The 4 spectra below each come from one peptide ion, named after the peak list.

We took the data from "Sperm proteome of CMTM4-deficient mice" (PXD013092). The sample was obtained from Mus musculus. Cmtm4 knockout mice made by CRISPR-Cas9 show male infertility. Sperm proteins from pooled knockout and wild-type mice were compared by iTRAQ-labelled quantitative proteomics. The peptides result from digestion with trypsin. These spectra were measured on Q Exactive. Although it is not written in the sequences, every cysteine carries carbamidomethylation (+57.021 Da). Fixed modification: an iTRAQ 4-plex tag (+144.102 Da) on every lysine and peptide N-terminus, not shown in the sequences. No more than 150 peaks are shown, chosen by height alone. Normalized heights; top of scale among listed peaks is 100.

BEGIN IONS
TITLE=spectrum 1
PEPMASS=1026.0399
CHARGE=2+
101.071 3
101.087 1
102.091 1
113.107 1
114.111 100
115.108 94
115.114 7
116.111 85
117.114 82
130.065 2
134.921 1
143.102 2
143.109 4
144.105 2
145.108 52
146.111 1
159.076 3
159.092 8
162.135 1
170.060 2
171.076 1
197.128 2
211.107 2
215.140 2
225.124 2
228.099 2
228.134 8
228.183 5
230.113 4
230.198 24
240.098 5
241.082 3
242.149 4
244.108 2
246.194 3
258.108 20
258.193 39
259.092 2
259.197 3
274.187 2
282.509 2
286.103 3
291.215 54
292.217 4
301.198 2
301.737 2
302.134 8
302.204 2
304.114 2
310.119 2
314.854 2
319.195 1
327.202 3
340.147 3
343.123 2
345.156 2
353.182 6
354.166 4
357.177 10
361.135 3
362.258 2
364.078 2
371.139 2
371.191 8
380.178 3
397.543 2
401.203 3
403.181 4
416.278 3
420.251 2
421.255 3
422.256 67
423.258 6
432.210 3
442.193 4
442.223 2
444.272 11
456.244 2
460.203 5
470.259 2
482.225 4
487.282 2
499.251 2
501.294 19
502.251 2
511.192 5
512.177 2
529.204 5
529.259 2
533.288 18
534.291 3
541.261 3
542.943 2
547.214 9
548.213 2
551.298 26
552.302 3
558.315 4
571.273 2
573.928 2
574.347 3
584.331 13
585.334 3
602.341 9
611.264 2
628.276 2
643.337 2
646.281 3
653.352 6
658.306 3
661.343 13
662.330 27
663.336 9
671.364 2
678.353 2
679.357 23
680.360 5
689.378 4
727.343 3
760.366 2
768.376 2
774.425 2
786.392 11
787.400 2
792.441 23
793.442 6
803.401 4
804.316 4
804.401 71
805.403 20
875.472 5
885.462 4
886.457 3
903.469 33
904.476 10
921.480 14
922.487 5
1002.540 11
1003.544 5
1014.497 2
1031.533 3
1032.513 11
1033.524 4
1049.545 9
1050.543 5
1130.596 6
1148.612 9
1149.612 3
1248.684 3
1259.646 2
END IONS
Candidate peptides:
1. LWGTSDVVQEIQEMK	high
Modified residues: only the fixed ones | Chemical formula: C85[13C]6H147N21[15N]2O28S | Precursor error: +0.2 ppm
What each peak is: 114.111 -> reporter, 115.108 -> reporter, 116.111 -> reporter, 117.114 -> reporter, 804.401 -> b6, 422.256 -> y2, 291.215 -> y1, 145.108 -> cleaved tag, 258.193 -> b1, 903.469 -> b7, 662.330 -> y4-NH3, 551.298 -> y3, 230.198 -> a1, 792.441 -> y5, 679.357 -> y4, 258.108 -> int QE, 805.403 -> b6+i, 501.294 -> b3, 533.288 -> y3-H2O, 921.480 -> y6, 584.331 -> b4-H2O, 661.343 -> y4-H2O, 1002.540 -> b8, 1032.513 -> y7-NH3, 786.392 -> b6-H2O, 444.272 -> b2, 904.476 -> b7+i, 357.177 -> int VQE, 1049.545 -> y7, 663.336 -> y4-NH3+i, 1148.612 -> y8, 602.341 -> b4, 302.134 -> int SDV, 371.191 -> int QEI, 228.134 -> int VQ, 159.092 -> W immonium, 115.114 -> reporter, 1130.596 -> b9, 423.258 -> y2+i, 793.442 -> y5+i, 353.182 -> int QEI-H2O, 680.360 -> y4+i, 1050.543 -> y7+i, 240.098 -> int QE-H2O, 875.472 -> a7, 1003.544 -> b8+i, 922.487 -> y6+i, 230.113 -> int QE-CO, 1033.524 -> y7-NH3+i, 885.462 -> b7-H2O, 292.217 -> y1+i, 242.149 -> int IQ, 689.378 -> b5, 403.181 -> int TSDV, 259.197 -> b1+i, 534.291 -> y3-H2O+i, 1149.612 -> y8+i, 552.302 -> y3+i, 1031.533 -> y7-H2O, 327.202 -> int VVQ, 101.071 -> Q immonium, 574.347 -> a4, 416.278 -> a2, 286.103 -> int TSD-H2O, 159.076 -> int GT, 585.334 -> b4-H2O+i, 401.203 -> int SDVV, 361.135 -> int GTSD, 470.259 -> int VQEI, 787.400 -> b6-H2O+i, 1259.646 -> b10, 774.425 -> y5-H2O, 274.187 -> y1-NH3, 671.364 -> b5-H2O, 499.251 -> int QEIQ, 304.114 -> int TSD, 345.156 -> int WGT, 244.108 -> int WG, 456.244 -> int VVQE, 146.111 -> cleaved tag+i

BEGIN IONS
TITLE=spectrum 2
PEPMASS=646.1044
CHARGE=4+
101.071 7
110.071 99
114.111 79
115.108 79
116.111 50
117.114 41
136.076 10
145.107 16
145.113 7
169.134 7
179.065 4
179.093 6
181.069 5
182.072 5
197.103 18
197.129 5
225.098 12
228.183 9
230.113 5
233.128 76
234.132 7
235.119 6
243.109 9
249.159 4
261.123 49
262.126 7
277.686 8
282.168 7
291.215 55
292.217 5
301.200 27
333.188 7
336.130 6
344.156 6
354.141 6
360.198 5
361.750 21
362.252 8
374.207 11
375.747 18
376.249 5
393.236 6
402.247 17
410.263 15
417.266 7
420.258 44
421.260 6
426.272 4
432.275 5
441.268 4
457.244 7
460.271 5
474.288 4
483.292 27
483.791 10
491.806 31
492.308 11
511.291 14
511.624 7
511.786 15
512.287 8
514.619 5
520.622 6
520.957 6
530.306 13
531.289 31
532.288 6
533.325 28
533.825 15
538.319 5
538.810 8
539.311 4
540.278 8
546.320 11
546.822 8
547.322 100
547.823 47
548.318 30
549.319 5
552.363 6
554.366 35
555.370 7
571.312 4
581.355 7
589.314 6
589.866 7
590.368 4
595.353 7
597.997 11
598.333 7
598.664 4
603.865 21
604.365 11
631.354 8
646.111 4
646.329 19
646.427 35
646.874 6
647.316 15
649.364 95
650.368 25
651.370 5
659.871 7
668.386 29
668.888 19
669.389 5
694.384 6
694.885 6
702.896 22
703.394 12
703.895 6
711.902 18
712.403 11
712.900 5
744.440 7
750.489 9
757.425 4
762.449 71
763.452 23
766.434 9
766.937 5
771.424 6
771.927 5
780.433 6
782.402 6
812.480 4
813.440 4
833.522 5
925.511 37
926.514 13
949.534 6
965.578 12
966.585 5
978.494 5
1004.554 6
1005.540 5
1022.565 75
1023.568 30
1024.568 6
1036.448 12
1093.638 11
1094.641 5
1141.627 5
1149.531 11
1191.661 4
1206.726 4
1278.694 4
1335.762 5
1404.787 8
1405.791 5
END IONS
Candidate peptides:
1. HKPVTNQIESHPYLTQEK	high
Modified residues: only the fixed ones | Chemical formula: C107[13C]9H185N30[15N]3O33 | Precursor error: -5.4 ppm
What each peak is: 547.322 -> b7(2+), 110.071 -> H immonium, 649.364 -> y4, 114.111 -> reporter, 115.108 -> reporter, 233.128 -> int PY-CO, 1022.565 -> y7, 762.449 -> y5, 291.215 -> y1, 116.111 -> reporter, 261.123 -> int PY, 547.823 -> b7(2+)+i, 420.258 -> y2, 117.114 -> reporter, 925.511 -> y6, 554.366 -> b2, 531.289 -> y3-NH3, 1023.568 -> y7+i, 548.318 -> y3, 668.386 -> b9(2+), 483.292 -> b6(2+), 650.368 -> y4+i, 763.452 -> y5+i, 702.896 -> b10-H2O(2+), 603.865 -> b8(2+), 668.888 -> b9(2+)+i, 375.747 -> b4(2+), 711.902 -> b10(2+), 197.103 -> int SH-CO, 402.247 -> y2-H2O, 511.786 -> y7(2+), 926.514 -> y6+i, 530.306 -> y3-H2O, 225.098 -> int SH, 965.578 -> b6, 703.394 -> b10-H2O(2+)+i, 712.403 -> b10(2+)+i, 604.365 -> b8(2+)+i, 374.207 -> int PYL, 1093.638 -> b7, 483.791 -> b6(2+)+i, 136.076 -> Y immonium, 750.489 -> b4, 243.109 -> int NQ, 1404.787 -> b10-H2O, 538.810 -> b7-NH3(2+), 631.354 -> y4-H2O, 277.686 -> b2(2+), 512.287 -> y7(2+)+i, 540.278 -> int PVTNQ, 234.132 -> int PY-CO+i, 659.871 -> b9-NH3(2+), 457.244 -> int TNQI, 282.168 -> b1, 744.440 -> y5-H2O, 169.134 -> int PV-CO, 101.071 -> Q immonium, 262.126 -> int PY+i, 417.266 -> b5-H2O(2+), 555.370 -> b2+i, 595.353 -> b8-NH3(2+), 344.156 -> int TNQ, 336.130 -> int ESH-H2O, 703.895 -> b10-H2O(2+)+2i, 1024.568 -> y7+2i, 532.288 -> y3-NH3+i, 1004.554 -> y7-H2O, 780.433 -> b11(2+), 520.622 -> b11(3+), 520.957 -> b11(3+)+i, 771.424 -> b11-H2O(2+), 354.141 -> int ESH, 421.260 -> y2+i, 235.119 -> int HP, 549.319 -> y3+i, 538.319 -> b7-H2O(2+), 197.129 -> int PV, 1335.762 -> b9, 669.389 -> b9(2+)+2i, 712.900 -> b10(2+)+2i, 966.585 -> b6+i, 1094.641 -> b7+i, 771.927 -> b11-H2O(2+)+i, 833.522 -> b5-H2O, 1005.540 -> y7-NH3, 292.217 -> y1+i, 230.113 -> int TQ, 1405.791 -> b10-H2O+i, 376.249 -> b4(2+)+i, 651.370 -> y4+2i, 426.272 -> b5(2+), 571.312 -> y8-H2O(2+), 1206.726 -> b8, 474.288 -> b6-H2O(2+), 646.111 -> p(4+), 539.311 -> b7-NH3(2+)+i

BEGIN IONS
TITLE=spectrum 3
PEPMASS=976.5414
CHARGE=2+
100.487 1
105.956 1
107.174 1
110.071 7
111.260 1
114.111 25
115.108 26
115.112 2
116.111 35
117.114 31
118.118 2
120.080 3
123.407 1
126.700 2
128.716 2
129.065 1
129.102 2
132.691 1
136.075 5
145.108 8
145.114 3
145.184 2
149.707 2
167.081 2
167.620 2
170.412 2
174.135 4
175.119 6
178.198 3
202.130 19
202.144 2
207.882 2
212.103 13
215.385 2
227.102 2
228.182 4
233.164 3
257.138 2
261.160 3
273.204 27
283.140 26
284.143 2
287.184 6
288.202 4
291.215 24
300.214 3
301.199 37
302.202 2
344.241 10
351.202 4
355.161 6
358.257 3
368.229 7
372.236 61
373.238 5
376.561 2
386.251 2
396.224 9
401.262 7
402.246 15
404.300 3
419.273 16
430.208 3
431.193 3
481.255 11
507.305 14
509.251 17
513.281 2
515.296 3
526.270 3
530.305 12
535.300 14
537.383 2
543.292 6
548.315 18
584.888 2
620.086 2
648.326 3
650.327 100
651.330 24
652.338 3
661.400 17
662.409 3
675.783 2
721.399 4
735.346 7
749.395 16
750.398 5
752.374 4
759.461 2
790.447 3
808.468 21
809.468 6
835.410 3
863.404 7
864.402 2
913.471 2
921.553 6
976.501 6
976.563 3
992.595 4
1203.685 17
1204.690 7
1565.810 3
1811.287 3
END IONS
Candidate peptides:
1. GVAYDVPNAIFLEQK	high
Modified residues: only the fixed ones | Chemical formula: C85[13C]6H142N20[15N]2O25 | Precursor error: +1.2 ppm
What each peak is: 650.327 -> b5, 372.236 -> b3, 301.199 -> b2, 116.111 -> reporter, 117.114 -> reporter, 273.204 -> a2, 283.140 -> int PNA, 115.108 -> reporter, 114.111 -> reporter, 651.330 -> b5+i, 291.215 -> y1, 808.468 -> y5, 202.130 -> b1, 548.315 -> y3, 661.400 -> y4, 1203.685 -> y9, 419.273 -> y2, 749.395 -> b6, 402.246 -> y2-NH3, 535.300 -> b4, 507.305 -> a4, 212.103 -> int PN, 530.305 -> y3-H2O, 344.241 -> a3, 396.224 -> int PNAI, 145.108 -> cleaved tag, 401.262 -> y2-H2O, 1204.690 -> y9+i, 543.292 -> int PNAIF, 809.468 -> y5+i, 921.553 -> y6, 373.238 -> b3+i, 750.398 -> b6+i, 136.075 -> Y immonium, 992.595 -> y7, 721.399 -> a6, 174.135 -> a1, 120.080 -> F immonium, 261.160 -> int IF, 662.409 -> y4+i, 233.164 -> int IF-CO, 652.338 -> b5+2i, 115.112 -> reporter, 284.143 -> int PNA+i, 302.202 -> b2+i, 118.118 -> reporter+i

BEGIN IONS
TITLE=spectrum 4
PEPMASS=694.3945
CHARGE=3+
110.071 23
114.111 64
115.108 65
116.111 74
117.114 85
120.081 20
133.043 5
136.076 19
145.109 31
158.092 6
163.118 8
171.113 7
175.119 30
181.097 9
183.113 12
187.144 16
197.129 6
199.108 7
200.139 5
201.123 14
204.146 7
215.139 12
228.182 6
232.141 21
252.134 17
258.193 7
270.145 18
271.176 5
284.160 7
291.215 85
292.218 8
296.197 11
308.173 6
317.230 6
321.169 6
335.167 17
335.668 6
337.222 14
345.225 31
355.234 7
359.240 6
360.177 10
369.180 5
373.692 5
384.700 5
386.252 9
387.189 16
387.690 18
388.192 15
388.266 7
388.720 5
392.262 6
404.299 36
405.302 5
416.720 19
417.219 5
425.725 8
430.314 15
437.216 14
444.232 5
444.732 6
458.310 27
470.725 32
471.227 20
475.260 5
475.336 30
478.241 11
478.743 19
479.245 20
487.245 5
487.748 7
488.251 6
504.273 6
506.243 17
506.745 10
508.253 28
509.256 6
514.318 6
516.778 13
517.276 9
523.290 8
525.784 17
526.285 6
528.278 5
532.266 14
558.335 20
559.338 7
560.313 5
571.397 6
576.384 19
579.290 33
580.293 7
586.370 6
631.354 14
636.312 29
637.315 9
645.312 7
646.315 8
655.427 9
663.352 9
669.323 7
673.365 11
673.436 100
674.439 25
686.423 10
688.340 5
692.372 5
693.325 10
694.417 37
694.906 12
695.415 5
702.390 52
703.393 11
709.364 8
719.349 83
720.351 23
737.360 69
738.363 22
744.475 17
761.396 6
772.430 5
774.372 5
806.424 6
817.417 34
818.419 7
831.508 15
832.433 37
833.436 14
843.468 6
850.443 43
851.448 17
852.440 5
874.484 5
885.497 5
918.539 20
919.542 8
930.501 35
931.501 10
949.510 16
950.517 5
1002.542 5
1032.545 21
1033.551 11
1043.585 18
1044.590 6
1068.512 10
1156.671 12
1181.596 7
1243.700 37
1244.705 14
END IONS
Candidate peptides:
1. YEAAGTLVTLSSAPTAIK	high
Modified residues: only the fixed ones | Chemical formula: C88[13C]6H157N21[15N]2O29 | Precursor error: -2.1 ppm
What each peak is: 673.436 -> y5, 117.114 -> reporter, 291.215 -> y1, 719.349 -> b6-H2O, 116.111 -> reporter, 737.360 -> b6, 115.108 -> reporter, 114.111 -> reporter, 850.443 -> b7, 832.433 -> b7-H2O, 404.299 -> y2, 579.290 -> b4, 145.109 -> cleaved tag, 475.336 -> y3, 636.312 -> b5, 508.253 -> b3, 458.310 -> y3-NH3, 674.439 -> y5+i, 720.351 -> b6-H2O+i, 738.363 -> b6+i, 1032.545 -> b9-H2O, 918.539 -> y8, 136.076 -> Y immonium, 576.384 -> y4, 270.145 -> int APT, 851.448 -> b7+i, 744.475 -> y6, 252.134 -> int APT-H2O, 187.144 -> int TL-CO, 949.510 -> b8, 831.508 -> y7, 201.123 -> int VT, 833.436 -> b7-H2O+i, 337.222 -> y5(2+), 437.216 -> b2, 183.113 -> int VT-H2O, 215.139 -> int TL, 1033.551 -> b9-H2O+i, 181.097 -> int PT-H2O, 655.427 -> y5-H2O, 637.315 -> b5+i, 292.218 -> y1+i, 709.364 -> a6, 919.542 -> y8+i, 199.108 -> int PT, 580.293 -> b4+i, 171.113 -> int PT-CO, 197.129 -> int TL-H2O, 308.173 -> b1, 509.256 -> b3+i, 405.302 -> y2+i, 950.517 -> b8+i